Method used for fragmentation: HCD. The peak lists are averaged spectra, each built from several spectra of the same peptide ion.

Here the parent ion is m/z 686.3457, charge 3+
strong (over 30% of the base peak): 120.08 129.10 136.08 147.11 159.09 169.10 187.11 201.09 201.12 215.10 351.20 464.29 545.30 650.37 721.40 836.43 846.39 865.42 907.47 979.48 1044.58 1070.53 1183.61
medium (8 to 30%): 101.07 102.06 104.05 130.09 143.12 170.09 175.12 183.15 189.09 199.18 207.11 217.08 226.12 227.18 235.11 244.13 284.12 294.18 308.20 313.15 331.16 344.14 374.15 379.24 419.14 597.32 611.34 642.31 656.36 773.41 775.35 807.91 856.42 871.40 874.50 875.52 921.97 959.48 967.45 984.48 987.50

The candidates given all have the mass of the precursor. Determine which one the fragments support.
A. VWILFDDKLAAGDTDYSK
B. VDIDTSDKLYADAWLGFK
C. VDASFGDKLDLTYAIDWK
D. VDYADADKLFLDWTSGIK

B - VDIDTSDKLYADAWLGFK. Ion matches (b and y): 4 for A, 17 for B, 4 for C and 4 for D.

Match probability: 99%
Ion assignments: 120.08 [imm. F], 129.10 [y1-H2O], 130.09 [y1-NH3], 136.08 [imm. Y], 147.11 [y1], 159.09 [imm. W], 187.11 [a2], 189.09 [internal TS], 207.11 [internal YA-CO], 215.10 [b2], 217.08 [internal DT], 235.11 [internal YA], 244.13 [internal DK], 294.18 [y2], 313.15 [internal SDK-H2O], 331.16 [internal SDK], 344.14 [internal DID], 351.20 [y3], 419.14 [internal DTSD], 464.29 [y4], 650.37 [y5], 656.36 [y11²⁺], 721.40 [y6], 807.91 [y14²⁺], 836.43 [y7], 865.42 [y15²⁺], 907.47 [y8], 921.97 [y16²⁺], 979.48 [y17²⁺], 987.50 [b9], 1070.53 [y9], 1183.61 [y10]